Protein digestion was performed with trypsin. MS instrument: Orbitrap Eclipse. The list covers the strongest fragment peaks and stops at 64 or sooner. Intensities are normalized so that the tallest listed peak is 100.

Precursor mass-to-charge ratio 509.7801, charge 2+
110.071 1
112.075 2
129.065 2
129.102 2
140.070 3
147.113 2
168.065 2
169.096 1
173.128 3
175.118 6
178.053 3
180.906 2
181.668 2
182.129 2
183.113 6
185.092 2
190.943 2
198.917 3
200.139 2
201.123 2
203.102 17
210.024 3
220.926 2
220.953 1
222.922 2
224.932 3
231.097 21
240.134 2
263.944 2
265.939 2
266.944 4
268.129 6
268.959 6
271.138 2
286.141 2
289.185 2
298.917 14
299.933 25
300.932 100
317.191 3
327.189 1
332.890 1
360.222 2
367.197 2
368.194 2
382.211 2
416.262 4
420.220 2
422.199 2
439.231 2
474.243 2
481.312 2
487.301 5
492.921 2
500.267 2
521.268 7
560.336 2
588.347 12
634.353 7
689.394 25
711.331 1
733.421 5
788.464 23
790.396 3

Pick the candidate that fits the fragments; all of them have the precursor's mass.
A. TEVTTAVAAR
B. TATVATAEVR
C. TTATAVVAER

Selected: A, TEVTTAVAAR.

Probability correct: 0.99
Annotation: 175.118 = y1; 317.191 = y3; 416.262 = y4; 487.301 = y5; 588.347 = y6; 689.394 = y7; 788.464 = y8; 231.097 = b2; 203.102 = a2